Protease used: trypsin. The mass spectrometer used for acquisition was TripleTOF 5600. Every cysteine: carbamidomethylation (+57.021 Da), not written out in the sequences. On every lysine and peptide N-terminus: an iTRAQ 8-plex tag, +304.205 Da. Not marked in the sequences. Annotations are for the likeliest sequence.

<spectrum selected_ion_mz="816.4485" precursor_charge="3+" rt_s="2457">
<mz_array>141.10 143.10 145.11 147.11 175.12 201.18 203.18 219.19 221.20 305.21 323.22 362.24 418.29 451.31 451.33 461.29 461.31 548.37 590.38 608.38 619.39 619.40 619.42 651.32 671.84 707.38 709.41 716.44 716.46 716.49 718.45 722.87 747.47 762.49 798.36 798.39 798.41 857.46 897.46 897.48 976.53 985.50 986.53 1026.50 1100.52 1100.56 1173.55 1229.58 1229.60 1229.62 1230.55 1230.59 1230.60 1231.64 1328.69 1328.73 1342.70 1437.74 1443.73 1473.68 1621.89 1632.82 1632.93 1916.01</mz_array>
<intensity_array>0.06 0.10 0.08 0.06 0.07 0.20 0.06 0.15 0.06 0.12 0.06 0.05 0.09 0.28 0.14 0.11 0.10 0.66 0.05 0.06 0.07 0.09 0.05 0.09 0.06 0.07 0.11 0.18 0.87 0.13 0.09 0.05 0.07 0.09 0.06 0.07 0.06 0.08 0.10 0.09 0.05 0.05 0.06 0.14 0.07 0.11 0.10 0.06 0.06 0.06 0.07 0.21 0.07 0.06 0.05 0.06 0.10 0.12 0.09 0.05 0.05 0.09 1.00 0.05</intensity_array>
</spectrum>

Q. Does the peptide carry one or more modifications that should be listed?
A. Nope.

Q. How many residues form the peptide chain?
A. The peptide has 18 residues.

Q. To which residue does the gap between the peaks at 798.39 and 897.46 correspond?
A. It works out to 99.07, which fits valine (V) (residue mass 99.07).

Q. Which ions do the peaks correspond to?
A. 362.24: b1; 451.31: y1; 548.37: y2; 651.32: b4; 762.49: y4; 798.39: b5; 897.46: b6; 1026.50: b7; 1173.55: b8; 1230.60: b9; 1473.68: b12; 1632.93: y13-NH3

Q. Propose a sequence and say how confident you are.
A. GSSDFVEFGAGDLVTIPK, probability 99%
Likely interfering peptide: GVFTFEDEITSTVPPAK (3+, m/z 816.12): 619.40: y3; 709.41: b4; 716.46: y4; 1229.60: b8